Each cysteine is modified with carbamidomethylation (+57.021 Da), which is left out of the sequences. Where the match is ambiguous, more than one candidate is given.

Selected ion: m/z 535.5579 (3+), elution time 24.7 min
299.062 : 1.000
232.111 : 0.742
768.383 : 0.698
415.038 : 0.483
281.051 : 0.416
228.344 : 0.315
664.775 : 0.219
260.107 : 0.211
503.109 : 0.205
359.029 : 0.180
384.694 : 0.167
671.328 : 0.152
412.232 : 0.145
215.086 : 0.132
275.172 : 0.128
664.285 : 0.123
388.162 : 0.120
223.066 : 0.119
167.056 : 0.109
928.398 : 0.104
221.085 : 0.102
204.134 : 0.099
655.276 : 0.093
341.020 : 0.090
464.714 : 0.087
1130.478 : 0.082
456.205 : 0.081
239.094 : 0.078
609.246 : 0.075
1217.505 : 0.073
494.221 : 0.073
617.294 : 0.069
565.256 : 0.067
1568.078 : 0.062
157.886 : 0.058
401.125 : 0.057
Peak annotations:
204.134	y2 +GK
275.172	y3 +A
412.232	y4 +H
671.328	y6 +CV
768.383	y7 +P
384.694	y7^2
928.398	y8 +C
464.714	y8^2
1130.478	y10 +SD
1217.505	y11 +S
609.246	y11^2
260.107	b2 +CV
388.162	b3 +Q
456.205	y8-NH3^2
664.285	y12-H2O^2
664.775	y12-NH3^2
232.111	a2
494.221	int(PCVH)
565.256	int(PCVHA)
Match: CVQSSDCPCVHAGK 99%
PTMs: only the fixed ones; Protein match: von Willebrand factor (Vwf, Q8CIZ8); Position in protein: 342-355; Observed mass: 1603.652 Da; Order not fixed by the main ion series: C1-V2, S5-D6, C9-V10, G13-K14

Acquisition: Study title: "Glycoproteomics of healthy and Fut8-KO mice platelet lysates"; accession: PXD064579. The sample was prepared from Mus musculus. Experimental condition: material: platelet lysate; extract: HILIC glycopeptide enrichment of tryptic peptides. The proteins underwent trypsin digestion. Data were collected with HCD fragmentation on Orbitrap Exploris 480.